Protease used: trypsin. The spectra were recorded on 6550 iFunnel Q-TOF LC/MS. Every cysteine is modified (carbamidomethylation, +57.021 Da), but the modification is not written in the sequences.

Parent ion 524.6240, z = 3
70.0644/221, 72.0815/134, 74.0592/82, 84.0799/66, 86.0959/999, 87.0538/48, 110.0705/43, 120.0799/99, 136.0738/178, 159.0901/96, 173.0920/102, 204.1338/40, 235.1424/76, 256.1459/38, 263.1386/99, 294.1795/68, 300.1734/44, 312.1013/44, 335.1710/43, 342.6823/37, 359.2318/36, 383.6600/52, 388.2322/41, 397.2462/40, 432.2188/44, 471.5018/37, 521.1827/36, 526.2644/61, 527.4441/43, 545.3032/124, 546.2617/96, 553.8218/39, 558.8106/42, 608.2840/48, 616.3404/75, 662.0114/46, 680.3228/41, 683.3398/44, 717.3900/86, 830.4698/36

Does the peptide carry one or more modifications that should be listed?
Modifications to report: none.

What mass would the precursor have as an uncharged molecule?
In daltons, 1570.850, from (m/z − 1.00728) × 3.

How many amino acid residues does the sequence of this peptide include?
Number of residues: 13.

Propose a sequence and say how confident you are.
YVWPPVITALQER
P(correct): 99%

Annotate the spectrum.
imm P (70.0644), imm V (72.0815), imm T (74.0592), imm L/I (86.0959), imm Y (136.0738), imm W (159.0901), internal TA (173.0920), a2+ (235.1424), b2+ (263.1386), internal PPV (294.1795), y3+ (432.2188), y4+ (545.3032), y5+ (616.3404), y6+ (717.3900), y7+ (830.4698)

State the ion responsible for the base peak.
What appears at m/z 86.0959 is imm L/I, namely the immonium ion of leucine or isoleucine.

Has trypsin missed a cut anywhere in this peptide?
Zero.

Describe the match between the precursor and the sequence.
Using the theoretical m/z of 524.6242, one obtains an error of -0.4 ppm.

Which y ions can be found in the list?
y3, y4, y5, y6 and y7.